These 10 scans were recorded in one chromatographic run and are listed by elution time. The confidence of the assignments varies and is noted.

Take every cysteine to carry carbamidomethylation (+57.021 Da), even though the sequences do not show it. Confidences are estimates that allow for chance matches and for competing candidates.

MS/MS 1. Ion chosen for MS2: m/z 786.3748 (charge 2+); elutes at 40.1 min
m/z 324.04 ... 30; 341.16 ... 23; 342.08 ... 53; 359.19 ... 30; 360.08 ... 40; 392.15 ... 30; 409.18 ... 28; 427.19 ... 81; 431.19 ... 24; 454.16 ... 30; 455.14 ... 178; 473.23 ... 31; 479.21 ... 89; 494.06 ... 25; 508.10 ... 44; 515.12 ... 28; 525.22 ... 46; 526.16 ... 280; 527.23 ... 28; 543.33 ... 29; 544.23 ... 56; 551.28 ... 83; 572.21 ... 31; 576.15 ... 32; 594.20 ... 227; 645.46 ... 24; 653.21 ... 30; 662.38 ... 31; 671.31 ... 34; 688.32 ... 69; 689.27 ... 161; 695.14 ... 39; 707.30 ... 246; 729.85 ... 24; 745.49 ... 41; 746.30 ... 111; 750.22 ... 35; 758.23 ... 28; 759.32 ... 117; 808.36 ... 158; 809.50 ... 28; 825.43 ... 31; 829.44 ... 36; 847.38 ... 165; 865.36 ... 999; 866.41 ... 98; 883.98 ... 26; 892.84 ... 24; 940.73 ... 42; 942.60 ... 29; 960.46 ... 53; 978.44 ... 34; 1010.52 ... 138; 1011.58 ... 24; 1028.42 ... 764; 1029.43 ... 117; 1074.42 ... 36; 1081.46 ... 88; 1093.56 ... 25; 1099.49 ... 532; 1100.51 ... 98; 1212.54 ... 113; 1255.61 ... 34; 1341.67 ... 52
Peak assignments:
392.15  y4
479.21  y5
594.20  y6
808.36  y8
865.36  y9
1028.42  y10
1099.49  y11
1212.54  y12
1341.67  y13
671.31  y13++
360.08  b3
473.23  b4
544.23  b5
978.44  b9
1093.56  b10
576.15  y6-H2O
1010.52  y10-H2O
1081.46  y11-H2O
342.08  b3-H2O
455.14  b4-H2O
526.16  b5-H2O
746.30  b7-H2O
960.46  b9-H2O
689.27  b6-H2O or y7-H2O
707.30  b6 or y7
847.38  b8-H2O or y9-H2O
809.50  y8 M+1
866.41  y9 M+1
1011.58  y10-H2O M+1
1029.43  y10 M+1
1100.51  y11 M+1
Proposed sequence: Q[Deamidated]TEIAYGTLDSGSTK
Estimated confidence: 0.75
Next best: QTEIAYGTLDSGSTK selected as M+1 (0.20)
A deamidated peptide is hard to tell from a heavier isotope of the unmodified one.

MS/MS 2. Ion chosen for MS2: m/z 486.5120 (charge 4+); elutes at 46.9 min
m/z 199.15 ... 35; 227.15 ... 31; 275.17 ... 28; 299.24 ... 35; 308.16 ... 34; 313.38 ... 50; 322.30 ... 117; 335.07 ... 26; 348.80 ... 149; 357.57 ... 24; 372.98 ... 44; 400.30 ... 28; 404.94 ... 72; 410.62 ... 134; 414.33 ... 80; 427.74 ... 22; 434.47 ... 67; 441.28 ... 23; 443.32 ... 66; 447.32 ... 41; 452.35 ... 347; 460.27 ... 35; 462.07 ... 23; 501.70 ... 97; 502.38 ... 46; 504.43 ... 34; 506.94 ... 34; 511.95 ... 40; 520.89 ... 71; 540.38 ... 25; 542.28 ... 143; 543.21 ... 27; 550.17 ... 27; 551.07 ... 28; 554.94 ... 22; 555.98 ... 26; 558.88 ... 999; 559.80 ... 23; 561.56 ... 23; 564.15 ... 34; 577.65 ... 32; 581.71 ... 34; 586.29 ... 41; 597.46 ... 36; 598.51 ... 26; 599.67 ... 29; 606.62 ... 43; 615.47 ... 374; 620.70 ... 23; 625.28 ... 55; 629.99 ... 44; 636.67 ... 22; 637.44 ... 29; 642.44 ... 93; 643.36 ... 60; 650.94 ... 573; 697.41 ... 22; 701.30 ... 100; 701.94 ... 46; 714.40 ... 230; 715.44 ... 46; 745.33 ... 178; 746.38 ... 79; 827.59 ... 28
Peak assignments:
275.17  y2
452.35  y8++
501.70  y9++
558.88  y10++
615.47  y11++
410.62  y11+++
650.94  y12++
701.30  y13++
542.28  b4
322.30  b5++
714.40  b6
827.59  b7
414.33  b7++
348.80  b6-H2O++
543.21  b4 M+1
715.44  b6 M+1
Proposed sequence: KWQVTAINVGN[Deamidated]INNDKK
Estimated confidence: 0.40
Next best: KWQVTAINVGNIN[Deamidated]NDKK (0.35); KWQVTAINVGNINN[Deamidated]DKK (0.20)
The site of the modification is ambiguous.

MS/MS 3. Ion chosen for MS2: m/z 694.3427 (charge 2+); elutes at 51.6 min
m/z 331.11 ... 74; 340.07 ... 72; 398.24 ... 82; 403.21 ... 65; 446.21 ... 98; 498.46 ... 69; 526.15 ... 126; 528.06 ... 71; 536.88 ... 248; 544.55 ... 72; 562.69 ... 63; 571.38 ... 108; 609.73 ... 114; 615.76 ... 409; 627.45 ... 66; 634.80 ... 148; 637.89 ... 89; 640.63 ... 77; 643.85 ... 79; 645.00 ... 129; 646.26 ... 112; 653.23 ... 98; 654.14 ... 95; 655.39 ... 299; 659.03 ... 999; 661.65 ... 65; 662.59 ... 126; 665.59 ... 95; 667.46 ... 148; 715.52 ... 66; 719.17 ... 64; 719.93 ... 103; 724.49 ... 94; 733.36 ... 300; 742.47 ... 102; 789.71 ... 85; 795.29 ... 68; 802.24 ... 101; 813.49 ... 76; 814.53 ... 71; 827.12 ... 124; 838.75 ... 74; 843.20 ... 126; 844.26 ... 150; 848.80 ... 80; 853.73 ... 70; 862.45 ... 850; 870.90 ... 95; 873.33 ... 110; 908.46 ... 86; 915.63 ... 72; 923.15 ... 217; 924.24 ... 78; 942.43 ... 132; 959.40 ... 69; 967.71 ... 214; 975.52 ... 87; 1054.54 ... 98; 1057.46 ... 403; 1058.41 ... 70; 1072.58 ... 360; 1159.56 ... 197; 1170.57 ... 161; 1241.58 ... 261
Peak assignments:
331.11  y3
446.21  y4
646.26  y6
733.36  y7
862.45  y8
975.52  y9
1072.58  y10
536.88  y10++
571.38  y11++
526.15  b5
655.39  b6
742.47  b7
813.49  b8
942.43  b9
1057.46  b10
1170.57  b11
1241.58  b12
715.52  y7-H2O
1054.54  y10-H2O
795.29  b8-H2O
1058.41  b10 M+1
Proposed sequence: M[Oxidation]VS[Dehydrated]PIESAEDLAK
Estimated confidence: 0.85
Next best: n/a

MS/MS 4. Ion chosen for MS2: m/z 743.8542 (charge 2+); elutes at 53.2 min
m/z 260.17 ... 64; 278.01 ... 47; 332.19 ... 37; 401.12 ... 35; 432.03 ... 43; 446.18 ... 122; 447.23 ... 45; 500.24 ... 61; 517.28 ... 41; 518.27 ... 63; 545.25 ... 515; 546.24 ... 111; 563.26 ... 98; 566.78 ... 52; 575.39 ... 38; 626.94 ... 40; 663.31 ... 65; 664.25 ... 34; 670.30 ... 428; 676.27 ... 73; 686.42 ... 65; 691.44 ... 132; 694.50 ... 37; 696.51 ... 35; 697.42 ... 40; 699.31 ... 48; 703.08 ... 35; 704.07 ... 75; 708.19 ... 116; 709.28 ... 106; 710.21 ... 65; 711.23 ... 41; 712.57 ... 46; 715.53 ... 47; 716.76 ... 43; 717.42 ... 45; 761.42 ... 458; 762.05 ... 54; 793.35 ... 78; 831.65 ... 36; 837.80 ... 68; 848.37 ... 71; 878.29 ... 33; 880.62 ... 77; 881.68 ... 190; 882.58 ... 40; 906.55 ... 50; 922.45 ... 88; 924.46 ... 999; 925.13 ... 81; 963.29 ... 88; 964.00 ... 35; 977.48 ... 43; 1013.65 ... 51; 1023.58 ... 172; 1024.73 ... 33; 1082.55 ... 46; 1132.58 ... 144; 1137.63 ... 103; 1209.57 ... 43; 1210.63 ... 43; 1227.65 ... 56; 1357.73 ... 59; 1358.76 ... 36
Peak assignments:
260.17  y2
575.39  y5
761.42  y7
924.46  y8
1023.58  y9
1137.63  y10
1357.73  y12
563.26  b5
1227.65  b11
686.42  y6-H2O
906.55  y8-H2O
670.30  y12-H2O++
332.19  b3-H2O
446.18  b4-H2O
545.25  b5-H2O
708.19  b6-H2O
1209.57  b11-H2O
1024.73  y9 M+1
1358.76  y12 M+1
Proposed sequence: EGYNVYGT[Formyl]ESVKI
Estimated confidence: 0.55
Next best: EGYNVYGTES[Formyl]VKI (0.30)
The site of the modification is ambiguous.

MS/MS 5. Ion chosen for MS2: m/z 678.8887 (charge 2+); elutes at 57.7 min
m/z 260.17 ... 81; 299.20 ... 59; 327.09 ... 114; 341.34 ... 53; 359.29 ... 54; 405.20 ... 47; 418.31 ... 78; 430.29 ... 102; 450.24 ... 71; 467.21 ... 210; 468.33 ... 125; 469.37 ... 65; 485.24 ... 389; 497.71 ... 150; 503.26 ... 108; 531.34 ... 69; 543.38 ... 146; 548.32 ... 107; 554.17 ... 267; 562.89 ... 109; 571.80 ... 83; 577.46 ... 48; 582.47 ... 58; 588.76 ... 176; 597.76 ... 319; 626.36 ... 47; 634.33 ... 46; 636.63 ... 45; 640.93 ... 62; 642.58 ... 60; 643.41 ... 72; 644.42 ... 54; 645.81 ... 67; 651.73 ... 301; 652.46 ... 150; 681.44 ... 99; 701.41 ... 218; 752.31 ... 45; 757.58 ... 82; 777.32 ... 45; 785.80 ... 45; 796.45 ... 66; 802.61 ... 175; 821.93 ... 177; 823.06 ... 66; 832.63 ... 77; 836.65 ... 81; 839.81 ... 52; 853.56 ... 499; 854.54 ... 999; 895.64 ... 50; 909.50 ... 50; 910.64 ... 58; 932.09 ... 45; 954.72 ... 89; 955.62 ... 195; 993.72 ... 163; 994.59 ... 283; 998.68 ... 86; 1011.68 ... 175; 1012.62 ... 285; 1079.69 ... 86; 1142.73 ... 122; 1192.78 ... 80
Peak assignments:
260.17  y2
359.29  y3
430.29  y4
543.38  y5
757.58  y7
854.54  y8
955.62  y9
1012.62  y10
503.26  b6
341.34  y3-H2O
994.59  y10-H2O
327.09  b4-H2O
485.24  b6-H2O
681.44  b8-H2O
796.45  b9-H2O
909.50  b10-H2O
1192.78  b13-H2O
Proposed sequence: GSSLGTPVN[Deamidated]LAVLK
Estimated confidence: 0.98
Next best: n/a

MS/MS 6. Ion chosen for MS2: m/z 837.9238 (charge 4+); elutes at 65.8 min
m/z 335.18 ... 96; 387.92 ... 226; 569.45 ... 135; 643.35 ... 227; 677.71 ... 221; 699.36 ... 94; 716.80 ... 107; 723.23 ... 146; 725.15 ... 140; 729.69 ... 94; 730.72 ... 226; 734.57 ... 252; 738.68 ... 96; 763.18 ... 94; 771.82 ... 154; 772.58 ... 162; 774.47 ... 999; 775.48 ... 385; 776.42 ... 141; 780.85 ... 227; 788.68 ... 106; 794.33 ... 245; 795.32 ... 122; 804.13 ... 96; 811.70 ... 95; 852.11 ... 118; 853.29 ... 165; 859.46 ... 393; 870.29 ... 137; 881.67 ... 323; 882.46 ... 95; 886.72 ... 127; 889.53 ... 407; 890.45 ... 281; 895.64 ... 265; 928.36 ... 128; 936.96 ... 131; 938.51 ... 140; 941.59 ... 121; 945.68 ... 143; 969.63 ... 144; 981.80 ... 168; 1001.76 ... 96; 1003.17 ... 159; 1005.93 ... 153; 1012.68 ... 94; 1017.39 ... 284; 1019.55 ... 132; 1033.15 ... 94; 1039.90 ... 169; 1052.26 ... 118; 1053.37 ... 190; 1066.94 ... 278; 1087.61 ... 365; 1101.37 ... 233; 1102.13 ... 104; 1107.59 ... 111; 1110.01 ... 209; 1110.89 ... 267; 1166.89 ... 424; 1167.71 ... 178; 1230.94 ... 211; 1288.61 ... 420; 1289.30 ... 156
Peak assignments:
335.18  y3
774.47  y8
387.92  y8++
889.53  y9
1017.39  y10
794.33  y15++
852.11  y16++
895.64  y17++
1033.15  y19++
723.23  b7
941.59  b9
569.45  b11++
881.67  b16++
1003.17  b18++
1110.01  b20++
1166.89  b21++
1230.94  b22++
1288.61  b23++
859.46  b23+++
870.29  b8 or y24-H2O+++
775.48  y8 M+1
890.45  y9 M+1
Proposed sequence: VSEGPRPFAPVFFQSDDKVS[Formyl]LQDPSALATSK
Estimated confidence: 0.85
Next best: n/a

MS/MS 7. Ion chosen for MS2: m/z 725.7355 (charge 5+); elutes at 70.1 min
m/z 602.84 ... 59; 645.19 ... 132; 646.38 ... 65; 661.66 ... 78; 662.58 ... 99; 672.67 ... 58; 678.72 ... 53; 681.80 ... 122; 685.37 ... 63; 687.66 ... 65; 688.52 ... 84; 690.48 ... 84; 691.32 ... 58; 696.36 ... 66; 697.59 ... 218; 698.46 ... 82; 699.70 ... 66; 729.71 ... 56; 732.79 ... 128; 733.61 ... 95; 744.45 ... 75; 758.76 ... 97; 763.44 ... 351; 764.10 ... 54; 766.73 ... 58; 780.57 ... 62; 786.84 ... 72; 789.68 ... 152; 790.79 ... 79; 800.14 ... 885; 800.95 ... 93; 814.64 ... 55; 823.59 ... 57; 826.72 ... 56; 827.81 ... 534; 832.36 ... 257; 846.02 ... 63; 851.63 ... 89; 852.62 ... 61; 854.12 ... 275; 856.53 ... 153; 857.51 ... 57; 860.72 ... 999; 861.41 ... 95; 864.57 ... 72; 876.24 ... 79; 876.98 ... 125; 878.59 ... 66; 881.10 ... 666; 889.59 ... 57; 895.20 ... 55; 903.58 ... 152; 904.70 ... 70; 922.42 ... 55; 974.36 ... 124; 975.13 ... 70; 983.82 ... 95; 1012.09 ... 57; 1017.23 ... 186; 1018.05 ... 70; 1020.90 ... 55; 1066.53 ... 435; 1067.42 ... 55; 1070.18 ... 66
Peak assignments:
645.19  y5
744.45  y6
881.10  y7
697.59  y12++
789.68  y14++
854.12  y15++
903.58  y16++
983.82  y17++
1066.53  y27+++
974.36  y25+++ or y17-H2O++
646.38  y5 M+1
Proposed sequence: NANQFEGNDRYEGYCVELAAEIAKHVGYSYR selected as M+1
Estimated confidence: 0.95
Next best: n/a

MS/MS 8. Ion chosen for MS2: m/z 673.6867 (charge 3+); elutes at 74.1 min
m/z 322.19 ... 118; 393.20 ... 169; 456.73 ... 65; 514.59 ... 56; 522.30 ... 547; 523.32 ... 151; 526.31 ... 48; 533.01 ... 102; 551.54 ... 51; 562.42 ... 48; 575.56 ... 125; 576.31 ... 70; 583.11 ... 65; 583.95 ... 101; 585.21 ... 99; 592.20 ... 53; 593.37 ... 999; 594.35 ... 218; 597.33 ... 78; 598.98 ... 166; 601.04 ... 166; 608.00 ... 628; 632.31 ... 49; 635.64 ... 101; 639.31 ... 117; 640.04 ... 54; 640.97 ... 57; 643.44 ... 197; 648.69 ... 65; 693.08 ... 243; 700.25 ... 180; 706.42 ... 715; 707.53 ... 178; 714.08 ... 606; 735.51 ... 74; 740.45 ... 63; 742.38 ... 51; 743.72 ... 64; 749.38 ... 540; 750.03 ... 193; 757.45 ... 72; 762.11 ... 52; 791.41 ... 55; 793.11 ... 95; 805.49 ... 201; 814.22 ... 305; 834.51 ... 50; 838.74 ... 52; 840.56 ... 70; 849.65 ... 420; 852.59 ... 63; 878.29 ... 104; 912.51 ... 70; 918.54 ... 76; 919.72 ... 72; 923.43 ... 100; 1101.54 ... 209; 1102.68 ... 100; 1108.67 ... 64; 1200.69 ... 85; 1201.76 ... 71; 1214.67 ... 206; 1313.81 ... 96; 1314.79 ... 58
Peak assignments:
322.19  y2
393.20  y3
522.30  y4
593.37  y5
706.42  y6
805.49  y7
918.54  y8
742.38  y13++
533.01  y14+++
834.51  y15++
878.29  y16++
1101.54  b10
1214.67  b11
608.00  b11++
1313.81  b12
714.08  b13++
749.38  b14++
814.22  b15++
849.65  b16++
923.43  b17++
576.31  y5-NH3
1200.69  y11-NH3
598.98  b11-H2O++
740.45  b14-H2O++
840.56  b16-H2O++
523.32  y4 M+1
594.35  y5 M+1
707.53  y6 M+1
1201.76  y11-NH3 M+1
1314.79  b12 M+1
Proposed sequence: YTSALT[Formyl]HDAILVIAEAFR
Estimated confidence: 0.75
Next best: n/a

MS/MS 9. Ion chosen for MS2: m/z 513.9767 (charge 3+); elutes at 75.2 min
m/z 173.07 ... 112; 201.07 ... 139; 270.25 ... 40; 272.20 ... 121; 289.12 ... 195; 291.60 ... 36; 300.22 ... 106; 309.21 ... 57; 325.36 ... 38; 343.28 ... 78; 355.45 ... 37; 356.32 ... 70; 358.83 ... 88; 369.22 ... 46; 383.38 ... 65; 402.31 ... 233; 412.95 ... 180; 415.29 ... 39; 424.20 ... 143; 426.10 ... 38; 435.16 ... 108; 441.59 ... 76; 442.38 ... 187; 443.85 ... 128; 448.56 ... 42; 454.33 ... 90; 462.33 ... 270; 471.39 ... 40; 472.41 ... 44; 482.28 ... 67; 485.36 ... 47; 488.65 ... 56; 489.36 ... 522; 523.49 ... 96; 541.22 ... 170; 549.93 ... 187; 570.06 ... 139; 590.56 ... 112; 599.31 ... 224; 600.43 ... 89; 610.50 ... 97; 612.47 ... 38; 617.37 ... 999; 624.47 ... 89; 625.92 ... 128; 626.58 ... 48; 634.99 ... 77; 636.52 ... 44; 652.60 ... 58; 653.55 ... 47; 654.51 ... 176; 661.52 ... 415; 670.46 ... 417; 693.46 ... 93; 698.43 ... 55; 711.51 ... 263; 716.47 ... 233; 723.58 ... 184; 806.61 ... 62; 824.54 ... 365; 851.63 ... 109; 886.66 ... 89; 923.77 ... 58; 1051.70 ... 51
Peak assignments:
289.12  y2
402.31  y3
489.36  y4
617.37  y5
309.21  y5++
716.47  y6
358.83  y6++
415.29  y7++
886.66  y8
443.85  y8++
549.93  y10++
634.99  y12++
670.46  y13++
201.07  b2
272.20  b3
343.28  b4
442.38  b5
654.51  b7
711.51  b8
356.32  b8++
824.54  b9
412.95  b9++
923.77  b10
462.33  b10++
1051.70  b11
570.06  b12++
471.39  y4-H2O
698.43  y6-H2O
590.56  y11-H2O++
661.52  y13-H2O++
636.52  b7-H2O
693.46  b8-H2O
806.61  b9-H2O
599.31  y11++ or y5-H2O
Proposed sequence: SLAAVVLGLVQSLNR
Estimated confidence: 0.99
Next best: n/a

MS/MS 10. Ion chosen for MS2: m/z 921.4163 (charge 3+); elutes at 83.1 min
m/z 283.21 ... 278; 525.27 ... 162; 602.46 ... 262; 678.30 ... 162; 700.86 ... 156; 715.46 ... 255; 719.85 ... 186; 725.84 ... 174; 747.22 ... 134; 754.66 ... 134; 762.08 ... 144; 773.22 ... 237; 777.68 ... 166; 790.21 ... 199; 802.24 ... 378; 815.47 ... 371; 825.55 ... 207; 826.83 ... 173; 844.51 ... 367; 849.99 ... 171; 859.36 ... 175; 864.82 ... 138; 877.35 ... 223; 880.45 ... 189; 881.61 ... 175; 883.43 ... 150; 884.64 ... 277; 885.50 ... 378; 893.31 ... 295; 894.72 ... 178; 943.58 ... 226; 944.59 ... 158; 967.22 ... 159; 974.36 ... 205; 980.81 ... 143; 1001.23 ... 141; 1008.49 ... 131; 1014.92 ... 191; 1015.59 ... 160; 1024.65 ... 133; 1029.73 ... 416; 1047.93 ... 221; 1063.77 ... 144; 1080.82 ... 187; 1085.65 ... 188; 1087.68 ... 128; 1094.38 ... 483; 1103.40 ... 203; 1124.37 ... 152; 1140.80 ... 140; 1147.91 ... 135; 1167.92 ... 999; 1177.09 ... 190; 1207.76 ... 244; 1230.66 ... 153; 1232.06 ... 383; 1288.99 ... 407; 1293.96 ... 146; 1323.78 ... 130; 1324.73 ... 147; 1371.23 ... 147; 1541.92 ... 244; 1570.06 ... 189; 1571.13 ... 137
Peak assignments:
602.46  y6
715.46  y7
844.51  y8
943.58  y9
1323.78  y12
1029.73  y18++
1094.38  y19++
1167.92  y20++
1232.06  y21++
1288.99  y22++
1324.73  y23++
1024.65  b17++
283.21  b3-NH3
859.36  b8-NH3
974.36  b9-NH3
1015.59  b17-H2O++
1207.76  b21-H2O++
1085.65  y19-H2O++ or y10-H2O
944.59  y9 M+1
Proposed sequence: NANQFEGN[Deamidated]DRYEGYCVELAAEIAK
Estimated confidence: 0.50
Next best: NANQ[Deamidated]FEGNDRYEGYCVELAAEIAK (0.10)
The site of the modification is ambiguous.

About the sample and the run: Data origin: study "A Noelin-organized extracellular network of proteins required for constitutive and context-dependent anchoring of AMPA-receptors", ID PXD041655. Organisms in this study: Mus musculus and Rattus norvegicus. Conditions of this sample: method: Orbitrap Elite, nanoLC-MS/MS, CID top-10, positive; genotype: wild type; treatment: affinity purification with anti-GluA1-4 antibody mix. Protein digestion was performed with trypsin. Fragmentation used: CID. Low-resolution MS/MS; allow 0.5 m/z on fragment masses.